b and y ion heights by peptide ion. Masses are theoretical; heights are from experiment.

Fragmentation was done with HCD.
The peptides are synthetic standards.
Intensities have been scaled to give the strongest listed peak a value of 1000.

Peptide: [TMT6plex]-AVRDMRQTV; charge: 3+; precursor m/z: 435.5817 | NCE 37
336.206  1000 b4++; 479.776  753 b6++;
301.207  688 b1+; 634.334  506 y5+;
400.276  468 b2+; 401.726  351 b5++;
118.086  286 y1+; 278.692  260 b3++;
749.361  234 y6+; 219.134  221 y2+;
502.769  117 y8++; 503.294  117 y4+;
802.444  78 b5+; 453.235  65 y7++

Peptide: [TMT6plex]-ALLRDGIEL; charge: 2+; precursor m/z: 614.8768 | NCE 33
549.329  1000 b8++; 399.755  700 b5++;
301.207  210 b1+; 342.242  160 b4++;
484.808  160 b7++; 928.546  140 y8+;
527.375  130 b3+; 414.291  120 b2+;
815.462  100 y7+; 261.145  80 y2+;
702.378  60 y6+; 968.609  60 b7+;
132.102  50 y1+; 428.266  50 b6++

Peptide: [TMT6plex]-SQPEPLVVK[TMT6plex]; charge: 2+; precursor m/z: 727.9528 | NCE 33
445.261  1000 b2+; 1010.645  970 y7+;
784.549  780 y5+; 376.276  580 y1+;
671.356  530 b4+; 475.344  440 y2+;
317.202  360 b1+; 980.561  290 b7+;
574.413  240 y3+; 1079.630  210 b8+;
881.493  170 b6+; 392.778  60 y5++;
913.592  60 y6+; 1138.703  40 y8+;
687.497  30 y4+; 542.314  20 b3+

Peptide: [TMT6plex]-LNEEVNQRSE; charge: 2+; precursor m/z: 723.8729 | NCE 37
715.382  1000 b4+; 343.254  380 b1+;
606.830  310 b8++; 814.451  270 b5+;
586.340  260 b3+; 732.363  230 y6+;
457.297  190 b2+; 1104.492  190 y9+;
235.092  150 y2+; 861.406  140 y7+;
928.494  140 b6+; 633.295  100 y5+;
391.194  80 y3+; 650.346  80 b9++;
519.252  70 y4+; 1056.552  60 b7+;
990.449  50 y8+; 148.060  40 y1+

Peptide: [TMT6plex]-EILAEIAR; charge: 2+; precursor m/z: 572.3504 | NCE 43
785.461  1000 b5+; 175.119  840 y1+;
656.418  620 b4+; 585.381  560 b3+;
472.297  530 b2+; 359.213  470 b1+;
672.404  170 y6+; 559.320  120 y5+;
246.156  110 y2+; 898.545  90 b6+;
488.283  60 y4+

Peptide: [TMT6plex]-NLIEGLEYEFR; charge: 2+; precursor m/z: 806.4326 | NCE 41
344.213  1000 b1+; 322.187  840 y2+;
457.297  700 b2+; 175.119  600 y1+;
756.445  500 b5+; 570.381  370 b3+;
614.293  320 y4+; 913.441  320 y7+;
998.572  290 b7+; 699.424  280 b4+;
869.529  230 b6+; 1042.484  160 y8+;
1155.568  120 y9+; 1268.652  80 y10+;
451.230  60 y3+; 743.336  50 y5+;
1161.635  40 b8+; 856.420  30 y6+;
1290.678  30 b9+

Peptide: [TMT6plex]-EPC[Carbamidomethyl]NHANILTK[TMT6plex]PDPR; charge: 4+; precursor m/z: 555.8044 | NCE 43
272.172  1000 y2+; 175.119  320 y1+;
359.213  220 b1+; 730.339  220 b4+;
434.203  170 b5++; 526.743  110 b7++;
469.721  70 b6++; 616.296  70 b3+;
456.266  30 b2+; 641.888  30 y9++;
484.251  20 y4+; 583.285  20 b8++;
677.406  20 y10++; 528.324  10 y7++

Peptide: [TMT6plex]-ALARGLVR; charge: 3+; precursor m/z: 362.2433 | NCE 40
175.119  1000 y1+; 301.207  890 b1+;
414.291  590 b2+; 444.293  450 y4+;
349.729  220 b5++; 321.218  200 b4++;
274.187  180 y2+; 485.328  180 b3+;
387.271  60 y3+; 406.271  50 b6++;
300.701  20 y5++; 600.394  10 y5+

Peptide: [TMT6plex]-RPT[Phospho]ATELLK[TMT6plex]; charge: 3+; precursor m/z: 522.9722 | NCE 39
376.276  1000 y1+; 489.360  690 y2+;
602.444  340 y3+; 731.486  180 y4+;
386.271  120 b1+; 903.571  100 y6+;
193.639  90 b1++; 832.534  80 y5+;
242.166  70 b2++; 483.236  60 b6++;
332.673  50 b3++; 539.778  40 b7++;
245.184  30 y2++

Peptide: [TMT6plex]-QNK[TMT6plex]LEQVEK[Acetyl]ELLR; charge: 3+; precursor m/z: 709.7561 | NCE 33
536.332  1000 b5++; 863.991  930 b10++;
714.417  700 b8++; 175.119  680 y1+;
600.361  600 b6++; 649.895  480 b7++;
700.435  410 y5+; 471.810  390 b4++;
920.533  380 b11++; 401.287  370 y3+;
799.469  370 b9++; 415.268  300 b3++;
885.520  300 y12++; 829.478  270 y6+;
1056.605  240 y8+; 977.075  210 b12++;
358.229  190 b1+; 928.546  180 y7+;
828.498  130 y11++; 1185.647  130 y9+;
530.330  90 y4+; 288.203  70 y2+;
1298.783  60 b7+

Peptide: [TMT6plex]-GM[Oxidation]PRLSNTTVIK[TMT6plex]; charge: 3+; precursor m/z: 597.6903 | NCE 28
489.360  1000 y2+; 376.276  900 y1+;
588.428  300 y3+; 344.194  200 b4++;
501.274  200 b7++; 551.797  200 b8++;
602.321  200 b9++; 651.856  200 b10++;
679.422  200 y10++; 689.476  200 y4+;
708.398  100 b11++

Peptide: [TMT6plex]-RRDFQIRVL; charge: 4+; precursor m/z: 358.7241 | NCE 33
219.805  1000 b3+++; 387.271  280 y3+;
402.738  260 b4++; 775.482  240 y6+;
500.355  180 y4+; 311.514  130 b5+++;
466.767  110 b5++; 132.102  80 y1+;
181.462  80 b2+++; 401.242  80 b7+++;
523.309  80 b6++; 250.681  70 y4++;
329.203  70 b3++; 349.208  70 b6+++;
271.690  60 b2++; 628.414  60 y5+;
523.809  50 y8++; 445.758  40 y7++;
231.170  30 y2+; 268.827  20 b4+++;
349.542  20 y8+++; 434.265  20 b8+++

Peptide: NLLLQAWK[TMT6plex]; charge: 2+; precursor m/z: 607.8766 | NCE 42
376.276  1000 y1+; 228.134  780 b2+;
341.218  770 b3+; 562.355  730 y2+;
633.392  630 y3+; 761.451  260 y4+;
874.535  180 y5+; 839.477  30 b7+;
987.619  30 y6+; 454.302  20 b4+

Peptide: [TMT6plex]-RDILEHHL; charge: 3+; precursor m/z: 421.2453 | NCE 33
497.288  1000 b6++; 428.758  750 b5++;
856.509  330 b5+; 269.161  300 y2+;
251.153  220 b2++; 132.102  70 y1+;
364.237  70 b4++; 565.817  60 b7++;
501.298  50 b2+; 727.466  50 b4+;
993.568  50 b6+; 307.695  30 b3++;
193.639  20 b1++; 386.271  20 b1+;
406.220  20 y3+; 535.262  20 y4+;
648.346  20 y5+; 761.430  10 y6+